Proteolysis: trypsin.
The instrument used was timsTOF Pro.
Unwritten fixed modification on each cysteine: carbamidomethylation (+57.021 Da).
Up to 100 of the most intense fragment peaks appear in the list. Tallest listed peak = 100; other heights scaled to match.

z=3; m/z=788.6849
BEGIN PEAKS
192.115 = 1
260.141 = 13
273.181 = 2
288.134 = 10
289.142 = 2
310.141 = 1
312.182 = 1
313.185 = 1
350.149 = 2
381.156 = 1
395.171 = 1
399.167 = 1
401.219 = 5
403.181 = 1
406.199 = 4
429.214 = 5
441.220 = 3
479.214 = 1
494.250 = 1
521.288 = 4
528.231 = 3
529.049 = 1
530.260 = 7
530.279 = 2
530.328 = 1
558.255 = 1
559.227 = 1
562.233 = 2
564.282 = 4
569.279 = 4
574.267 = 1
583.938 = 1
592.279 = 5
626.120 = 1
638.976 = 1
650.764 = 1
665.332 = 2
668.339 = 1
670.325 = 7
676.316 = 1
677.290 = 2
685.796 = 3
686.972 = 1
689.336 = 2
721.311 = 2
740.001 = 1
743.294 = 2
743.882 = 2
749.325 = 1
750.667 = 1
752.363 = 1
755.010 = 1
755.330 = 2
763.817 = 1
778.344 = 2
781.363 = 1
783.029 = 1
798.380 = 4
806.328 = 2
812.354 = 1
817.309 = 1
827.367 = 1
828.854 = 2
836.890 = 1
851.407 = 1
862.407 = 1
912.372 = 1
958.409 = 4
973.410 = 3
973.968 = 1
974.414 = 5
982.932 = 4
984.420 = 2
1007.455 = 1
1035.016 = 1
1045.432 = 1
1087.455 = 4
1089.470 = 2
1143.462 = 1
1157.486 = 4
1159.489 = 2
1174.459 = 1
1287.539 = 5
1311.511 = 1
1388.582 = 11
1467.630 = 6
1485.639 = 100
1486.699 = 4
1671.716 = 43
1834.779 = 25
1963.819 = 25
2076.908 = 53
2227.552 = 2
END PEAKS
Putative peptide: TWIEYWPTEAECQTQEHR - near certain
Molecular formula: C104H146N28O34S
Monoisotopic mass: 2363.0277 Da
Mass error: +2.2 ppm
Share of listed intensity explained: 76%
Cleavages seen: 13 of 17
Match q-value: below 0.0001
Neutral mass: 2363.033 Da
Identified fragments:
ion	m/z
y3	441.220
y4	569.279
y5	670.325
y6	798.380
y7	958.409
y8	1087.455
y10	1287.539
y11	1388.582
y12	1485.639
y13	1671.716
y14	1834.779
y15	1963.819
y16	2076.908
b2	288.134
b3	401.219
b4	530.260
y6-NH3	781.363
y11-H2O^2	685.796
y12-H2O	1467.630
y15-H2O^2	973.410
a2	260.141
int. YW	350.149
int. IEY	406.199
int. WIE	429.214
int. PTEAE	528.231
int. WIEY	592.279